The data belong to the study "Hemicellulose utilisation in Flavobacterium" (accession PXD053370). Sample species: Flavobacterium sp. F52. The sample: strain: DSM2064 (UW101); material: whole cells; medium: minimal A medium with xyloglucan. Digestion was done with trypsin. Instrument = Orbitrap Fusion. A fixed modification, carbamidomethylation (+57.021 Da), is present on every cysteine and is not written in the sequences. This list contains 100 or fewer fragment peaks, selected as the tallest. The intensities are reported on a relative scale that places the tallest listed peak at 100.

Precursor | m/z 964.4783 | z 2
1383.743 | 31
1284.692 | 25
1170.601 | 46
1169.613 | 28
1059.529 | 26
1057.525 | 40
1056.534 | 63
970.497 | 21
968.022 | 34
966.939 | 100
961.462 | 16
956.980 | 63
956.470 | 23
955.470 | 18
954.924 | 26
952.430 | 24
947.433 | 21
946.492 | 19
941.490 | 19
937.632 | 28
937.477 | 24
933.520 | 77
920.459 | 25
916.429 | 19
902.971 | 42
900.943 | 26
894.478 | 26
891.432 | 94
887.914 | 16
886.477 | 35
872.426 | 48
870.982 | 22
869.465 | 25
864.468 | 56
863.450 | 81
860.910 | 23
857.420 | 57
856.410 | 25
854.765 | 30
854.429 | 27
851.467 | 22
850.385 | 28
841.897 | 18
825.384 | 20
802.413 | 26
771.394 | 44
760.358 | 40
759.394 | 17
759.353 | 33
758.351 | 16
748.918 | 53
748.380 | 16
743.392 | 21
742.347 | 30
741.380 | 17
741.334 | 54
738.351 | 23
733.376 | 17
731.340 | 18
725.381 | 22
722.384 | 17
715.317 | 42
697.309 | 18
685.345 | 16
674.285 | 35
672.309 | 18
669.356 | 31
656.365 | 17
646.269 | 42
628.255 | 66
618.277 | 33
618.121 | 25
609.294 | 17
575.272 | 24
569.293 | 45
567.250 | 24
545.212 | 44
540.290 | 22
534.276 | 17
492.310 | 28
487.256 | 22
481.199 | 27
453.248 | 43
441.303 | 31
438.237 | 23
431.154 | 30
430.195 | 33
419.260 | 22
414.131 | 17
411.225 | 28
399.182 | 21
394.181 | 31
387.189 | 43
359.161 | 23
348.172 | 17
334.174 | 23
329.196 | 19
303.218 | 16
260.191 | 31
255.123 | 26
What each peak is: int GDIT 387.189; b5-H2O 414.131; int ITLI 441.303; b6 545.212; b7-H2O 628.255; b7 646.269; b8-H2O 741.334; y6 741.380; y13²⁺ 748.918; b8 759.353; b16²⁺ 841.897; b9-H2O 854.429; y7 856.410; y16²⁺ 863.450; b9 872.426; b17²⁺ 891.432; precursor-H2O²⁺ 955.470; y9 1056.534; y10 1169.613; y12 1383.743
Potential peptides:
#1 SDGGDITLISIDDDKHVK, probability 0.99
Modifications: none; Formula: C81H134N22O32; Mass error: -5.9 ppm; Share of listed intensity explained: 27%; Bond coverage: 10 of 17